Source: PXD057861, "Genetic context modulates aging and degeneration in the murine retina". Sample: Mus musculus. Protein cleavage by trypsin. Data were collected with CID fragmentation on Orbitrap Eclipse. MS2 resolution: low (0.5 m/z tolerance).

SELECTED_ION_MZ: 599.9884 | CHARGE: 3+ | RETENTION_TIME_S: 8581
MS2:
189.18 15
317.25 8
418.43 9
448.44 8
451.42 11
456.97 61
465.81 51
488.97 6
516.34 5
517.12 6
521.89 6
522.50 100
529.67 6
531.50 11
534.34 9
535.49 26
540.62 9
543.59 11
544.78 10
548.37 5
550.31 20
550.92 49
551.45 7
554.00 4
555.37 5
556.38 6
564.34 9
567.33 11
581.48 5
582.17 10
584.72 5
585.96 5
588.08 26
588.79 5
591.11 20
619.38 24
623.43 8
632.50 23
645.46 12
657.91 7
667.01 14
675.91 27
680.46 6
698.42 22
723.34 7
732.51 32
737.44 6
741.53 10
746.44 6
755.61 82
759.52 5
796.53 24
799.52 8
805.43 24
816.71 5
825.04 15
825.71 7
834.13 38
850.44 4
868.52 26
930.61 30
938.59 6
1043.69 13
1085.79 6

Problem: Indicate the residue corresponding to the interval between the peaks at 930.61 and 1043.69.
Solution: The gap equals 113.08 and corresponds to leucine or isoleucine (L/I), which has a residue mass of 113.08.

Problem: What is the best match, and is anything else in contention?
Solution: [+304.2071]-GWAPTLIGYSMQGL, very high

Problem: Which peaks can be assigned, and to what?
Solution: 522.50 b7(2+); 755.61 y7; 465.81 b6(2+); 550.92 b8(2+); 834.13 b13(2+); 732.51 b11-H2O(2+); 930.61 b6; 675.91 b10(2+); 868.52 y8; 796.53 b12-H2O(2+); 805.43 b12(2+); 619.38 b3; 632.50 b9(2+); 698.42 y6; 189.18 y2; 825.04 b13-H2O(2+); 667.01 b10-H2O(2+); 1043.69 b7; 741.53 b11(2+); 799.52 b5-H2O; 448.44 y4; 317.25 y3; 623.43 b9-H2O(2+); 737.44 y7-H2O; 680.46 y6-H2O; 548.37 b2; 850.44 y8-H2O